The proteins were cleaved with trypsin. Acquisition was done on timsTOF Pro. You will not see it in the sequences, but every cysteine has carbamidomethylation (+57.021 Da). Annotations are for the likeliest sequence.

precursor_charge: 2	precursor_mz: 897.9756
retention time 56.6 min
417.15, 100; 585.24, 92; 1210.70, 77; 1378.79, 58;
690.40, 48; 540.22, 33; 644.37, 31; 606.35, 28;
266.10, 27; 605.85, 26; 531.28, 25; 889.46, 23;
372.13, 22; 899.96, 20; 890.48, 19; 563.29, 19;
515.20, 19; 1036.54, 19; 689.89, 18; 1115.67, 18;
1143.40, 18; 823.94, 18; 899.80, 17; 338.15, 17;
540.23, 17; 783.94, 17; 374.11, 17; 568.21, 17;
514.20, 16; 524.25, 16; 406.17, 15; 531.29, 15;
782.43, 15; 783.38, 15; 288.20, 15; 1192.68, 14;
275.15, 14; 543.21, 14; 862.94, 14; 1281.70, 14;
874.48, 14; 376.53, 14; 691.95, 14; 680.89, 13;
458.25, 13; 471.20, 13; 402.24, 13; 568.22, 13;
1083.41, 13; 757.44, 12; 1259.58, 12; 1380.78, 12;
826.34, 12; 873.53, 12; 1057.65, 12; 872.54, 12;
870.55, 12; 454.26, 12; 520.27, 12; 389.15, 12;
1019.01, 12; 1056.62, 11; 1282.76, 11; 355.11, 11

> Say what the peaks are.
b4 417.15; b6 585.24; y11 1210.70; y13 1378.79; y5 644.37; y11²⁺ 13C 606.35; y11²⁺ 605.85; parent-NH3²⁺ 889.46; y13²⁺ 689.89; b5 514.20; y4 531.29; y15²⁺ 782.43; y2 288.20; y11-H2O 1192.68; y13-H2O²⁺ 680.89; y3 402.24; b6-NH3 568.22; y6 757.44; b9 826.34; internal-PGSVI 454.26; a4 389.15; y9 1056.62

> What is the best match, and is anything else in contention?
ACANPAPGSVILLENLR - 99%

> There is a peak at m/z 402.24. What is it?
The peak at m/z 402.24 belongs to y3, i.e. the last 3 residues (NLR), charge 1+.

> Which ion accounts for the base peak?
For m/z 417.15, the assignment is b4: the first 4 residues (ACAN), charge 1+.